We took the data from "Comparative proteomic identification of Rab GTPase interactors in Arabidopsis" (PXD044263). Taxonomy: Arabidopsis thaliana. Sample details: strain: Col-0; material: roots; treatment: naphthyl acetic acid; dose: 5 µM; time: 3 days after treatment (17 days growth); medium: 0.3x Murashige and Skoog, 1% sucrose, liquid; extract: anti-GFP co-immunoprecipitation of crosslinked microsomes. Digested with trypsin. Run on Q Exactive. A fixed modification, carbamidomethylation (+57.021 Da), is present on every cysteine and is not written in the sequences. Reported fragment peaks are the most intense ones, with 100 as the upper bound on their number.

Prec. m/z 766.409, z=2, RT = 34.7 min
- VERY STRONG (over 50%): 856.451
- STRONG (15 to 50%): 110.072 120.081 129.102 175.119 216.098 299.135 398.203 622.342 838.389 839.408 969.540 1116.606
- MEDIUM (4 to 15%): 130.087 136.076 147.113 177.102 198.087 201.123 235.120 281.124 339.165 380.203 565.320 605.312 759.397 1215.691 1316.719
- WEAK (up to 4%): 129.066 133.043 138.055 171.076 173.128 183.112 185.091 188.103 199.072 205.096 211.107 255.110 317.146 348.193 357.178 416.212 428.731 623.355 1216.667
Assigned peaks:
y1	175.119
y5	565.320
y6	622.342
y7	759.397
y7 2+	380.203
y8	856.451
y8 2+	428.731
y9	969.540
y10	1116.606
y12	1316.719
b2	216.098
b3	317.146
b4	416.212
y6-NH3	605.312
b2-H2O	198.087
b2-NH3	199.072
b3-H2O	299.135
b4-H2O	398.203
a2	188.103
TV-CO internal	173.128
TV-H2O internal	183.112
TV internal	201.123
PH internal	235.120
TVF internal	348.193
H immonium	110.072
F immonium	120.081
Best hit: NTTVFLPHGPGHVR
Estimated probability: 99%
Molecular formula: C69H106N22O18; Calculated monoisotopic mass: 1530.8055 Da; Backbone bonds with an ion: 9 of 13; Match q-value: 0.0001; Protein match: Hypersensitive-induced response protein 4 (HIR4, Q9FHM7); Protein's organism: Arabidopsis thaliana; Neutral mass: 1530.803 Da